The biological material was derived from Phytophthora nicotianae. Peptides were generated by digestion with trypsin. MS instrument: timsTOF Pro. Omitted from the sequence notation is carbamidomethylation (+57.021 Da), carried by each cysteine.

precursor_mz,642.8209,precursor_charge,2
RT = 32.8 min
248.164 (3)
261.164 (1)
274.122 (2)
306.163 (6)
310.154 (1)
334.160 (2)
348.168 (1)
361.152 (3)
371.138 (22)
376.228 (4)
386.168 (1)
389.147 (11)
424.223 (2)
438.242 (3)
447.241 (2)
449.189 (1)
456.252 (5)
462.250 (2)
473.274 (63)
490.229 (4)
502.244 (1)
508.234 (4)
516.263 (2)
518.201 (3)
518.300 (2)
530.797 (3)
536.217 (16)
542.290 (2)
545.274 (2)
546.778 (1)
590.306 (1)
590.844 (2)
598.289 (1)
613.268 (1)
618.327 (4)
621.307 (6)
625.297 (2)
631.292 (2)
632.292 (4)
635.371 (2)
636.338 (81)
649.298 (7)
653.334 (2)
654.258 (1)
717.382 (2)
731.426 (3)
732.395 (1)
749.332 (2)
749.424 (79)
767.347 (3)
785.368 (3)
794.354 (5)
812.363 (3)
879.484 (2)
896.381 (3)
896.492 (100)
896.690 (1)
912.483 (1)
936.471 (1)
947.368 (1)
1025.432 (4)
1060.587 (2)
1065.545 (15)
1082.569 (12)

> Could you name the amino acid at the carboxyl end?
Lysine, written K.

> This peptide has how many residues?
The peptide has 10 residues.

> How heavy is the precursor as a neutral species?
It is 1283.627 Da, since (m/z − 1.00728) × 2 gives that value.

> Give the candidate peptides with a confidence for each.
DSWFLYPQTK - confident, 99%

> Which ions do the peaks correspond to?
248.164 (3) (y2)
261.164 (1) (unknown)
274.122 (2) (internal SW)
306.163 (6) (unknown)
310.154 (1) (unknown)
334.160 (2) (unknown)
348.168 (1) (unknown)
361.152 (3) (a3)
371.138 (22) (b3-H2O)
376.228 (4) (unknown)
386.168 (1) (unknown)
389.147 (11) (b3)
424.223 (2) (internal FLY)
438.242 (3) (unknown)
447.241 (2) (internal WFL)
449.189 (1) (unknown)
456.252 (5) (y4-NH3)
462.250 (2) (unknown)
473.274 (63) (y4)
490.229 (4) (internal YPQT)
502.244 (1) (unknown)
508.234 (4) (unknown)
516.263 (2) (unknown)
518.201 (3) (b4-H2O)
518.300 (2) (unknown)
530.797 (3) (unknown)
536.217 (16) (b4)
542.290 (2) (unknown)
545.274 (2) (unknown)
546.778 (1) (unknown)
590.306 (1) (unknown)
590.844 (2) (unknown)
598.289 (1) (unknown)
613.268 (1) (unknown)
618.327 (4) (y5-H2O)
621.307 (6) (a5)
625.297 (2) (unknown)
631.292 (2) (b5-H2O)
632.292 (4) (unknown)
635.371 (2) (unknown)
636.338 (81) (y5)
649.298 (7) (b5)
653.334 (2) (unknown)
654.258 (1) (unknown)
717.382 (2) (unknown)
731.426 (3) (unknown)
732.395 (1) (y6-NH3)
749.332 (2) (unknown)
749.424 (79) (y6)
767.347 (3) (unknown)
785.368 (3) (unknown)
794.354 (5) (b6-H2O)
812.363 (3) (b6)
879.484 (2) (unknown)
896.381 (3) (unknown)
896.492 (100) (y7)
896.690 (1) (unknown)
912.483 (1) (unknown)
936.471 (1) (unknown)
947.368 (1) (unknown)
1025.432 (4) (unknown)
1060.587 (2) (unknown)
1065.545 (15) (y8-NH3)
1082.569 (12) (y8)

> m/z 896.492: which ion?
The ion y7 gives the peak at m/z 896.492; it corresponds to the last 7 residues (FLYPQTK), charge 1+.

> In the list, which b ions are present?
b3, b4, b5 and b6.

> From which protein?
NAD(P)-binding domain-containing protein (L914_12301, W2N021), residues 135 to 144 (other genes whose proteins hold it: 3).